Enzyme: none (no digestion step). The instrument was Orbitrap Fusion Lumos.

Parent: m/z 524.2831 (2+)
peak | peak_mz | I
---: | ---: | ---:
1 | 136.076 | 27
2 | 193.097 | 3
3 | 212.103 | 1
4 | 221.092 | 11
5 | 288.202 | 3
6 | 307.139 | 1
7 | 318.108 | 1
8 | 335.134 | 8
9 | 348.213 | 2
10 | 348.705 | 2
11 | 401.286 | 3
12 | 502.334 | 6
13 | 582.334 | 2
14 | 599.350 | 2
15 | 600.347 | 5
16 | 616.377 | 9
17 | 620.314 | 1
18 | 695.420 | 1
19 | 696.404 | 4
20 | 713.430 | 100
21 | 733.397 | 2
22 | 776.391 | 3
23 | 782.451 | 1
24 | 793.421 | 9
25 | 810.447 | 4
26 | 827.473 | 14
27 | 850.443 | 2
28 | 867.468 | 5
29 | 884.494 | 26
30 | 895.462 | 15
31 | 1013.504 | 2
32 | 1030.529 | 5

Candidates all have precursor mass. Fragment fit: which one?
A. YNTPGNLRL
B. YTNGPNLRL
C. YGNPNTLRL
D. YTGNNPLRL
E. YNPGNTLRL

Choice C, YGNPNTLRL. The b and y ions that match come to 3 for A, 3 for B, 9 for C, 3 for D and 5 for E.

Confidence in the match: 99%
Fragment ions: 288.20: y2, 401.29: y3, 502.33: y4, 616.38: y5, 713.43: y6, 827.47: y7, 884.49: y8, 221.09: b2, 335.13: b3, 599.35: y5-NH3, 695.42: y6-H2O, 696.40: y6-NH3, 348.21: y6-H2O^2, 348.71: y6-NH3^2, 810.45: y7-NH3, 867.47: y8-NH3, 318.11: b3-NH3, 193.10: a2, 307.14: a3, 212.10: internal-NP, 582.33: internal-PNTLR, 136.08: Y immonium